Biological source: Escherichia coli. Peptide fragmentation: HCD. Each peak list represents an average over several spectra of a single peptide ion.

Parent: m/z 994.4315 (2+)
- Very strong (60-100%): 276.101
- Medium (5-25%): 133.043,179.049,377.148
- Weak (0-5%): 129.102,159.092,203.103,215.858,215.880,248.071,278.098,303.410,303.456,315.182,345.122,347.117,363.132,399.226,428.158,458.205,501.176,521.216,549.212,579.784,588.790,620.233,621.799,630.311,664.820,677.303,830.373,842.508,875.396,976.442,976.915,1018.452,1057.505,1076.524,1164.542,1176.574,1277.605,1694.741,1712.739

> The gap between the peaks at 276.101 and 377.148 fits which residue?
Taking the difference yields 101.047, in agreement with threonine (T), residue mass 101.048.

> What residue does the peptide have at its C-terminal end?
Cysteine, written C.

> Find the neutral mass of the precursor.
Taking the proton mass 1.00728 off the m/z and then multiplying by 2 gives 1986.848 Da.

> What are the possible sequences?
TTC(cam)WKPTTVTTC(cam)SSTPC(cam)
Est. probability: 0.99

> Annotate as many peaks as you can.
179.049 [y1+], 276.101 [y2+], 377.148 [y3+], 203.103 [b2+], 363.132 [b3+], 549.212 [b4+], 677.303 [b5+], 875.396 [b7+], 976.442 [b8+], 1176.574 [b10+], 588.790 [b10++], 1277.605 [b11+], 1712.739 [b15+], 345.122 [b3-H2O+], 1057.505 [b9-H2O+], 579.784 [b10-H2O++], 630.311 [b11-H2O++], 1694.741 [b15-H2O+], 521.216 [a4+], 248.071 [int C(cam)S], 315.182 [int WK], 347.117 [int C(cam)W], 399.226 [int PTTV], 133.043 [immonium C(cam)], 159.092 [immonium W]

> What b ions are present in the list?
b2, b3, b4, b5, b7, b8, b10, b11 and b15.

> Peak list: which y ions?
y1, y2 and y3.

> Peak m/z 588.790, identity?
It is b10++ at m/z 588.790: the first 10 residues (TTCWKPTTVT), charge 2+.